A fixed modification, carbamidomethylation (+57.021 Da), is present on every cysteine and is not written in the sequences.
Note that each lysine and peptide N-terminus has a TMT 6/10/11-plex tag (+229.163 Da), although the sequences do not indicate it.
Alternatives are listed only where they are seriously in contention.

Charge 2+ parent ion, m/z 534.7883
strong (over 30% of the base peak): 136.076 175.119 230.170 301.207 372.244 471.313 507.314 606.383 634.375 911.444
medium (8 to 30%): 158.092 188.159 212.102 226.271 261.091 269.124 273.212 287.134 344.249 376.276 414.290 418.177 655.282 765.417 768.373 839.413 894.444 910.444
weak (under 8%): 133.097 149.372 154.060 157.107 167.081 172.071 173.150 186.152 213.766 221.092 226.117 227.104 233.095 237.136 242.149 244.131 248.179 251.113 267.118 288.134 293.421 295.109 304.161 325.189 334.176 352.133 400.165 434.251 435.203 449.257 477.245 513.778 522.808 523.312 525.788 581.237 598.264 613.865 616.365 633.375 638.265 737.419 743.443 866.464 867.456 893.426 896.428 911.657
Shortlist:
* ALGYMER, 99%
PTMs: only the fixed ones
Molecular formula: C44[13C]4H78N11[15N]O13S
Monoisotopic mass: 1067.5637 Da
Precursor error: -1.5 ppm
Explained intensity: 60%
Bonds covered: 6 of 6
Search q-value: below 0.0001
Neutral mass: 1067.562 Da
Peaks accounted for:
- imm Y, 136.076
- y1-18, 157.107
- y1-17, 158.092
- y1, 175.119
- int. GY, 221.092
- tag ion, 230.170
- int. ME-28, 233.095
- int. ME, 261.091
- a1, 273.212
- y2-17, 287.134
- int. YM, 295.109
- b1, 301.207
- y2, 304.161
- int. LGY, 334.176
- int. GYM, 352.133
- b2, 414.290
- y3-17, 418.177
- y3, 435.203
- b3, 471.313
- parent-18^2, 525.788
- y4-17, 581.237
- y4, 598.264
- a4, 606.383
- b4-18, 616.365
- b4, 634.375
- y5-17, 638.265
- y5, 655.282
- a5, 737.419
- b5, 765.417
- y6, 768.373

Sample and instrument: In terms of species, the sample is from Homo sapiens. Recorded for this sample: strain: SaOS-2; material: osteosarcoma cells; tmt mix: MST4 overexpression and empty vector control, three replicates each. The peptides result from digestion with trypsin. These are HCD spectra acquired on Orbitrap Fusion.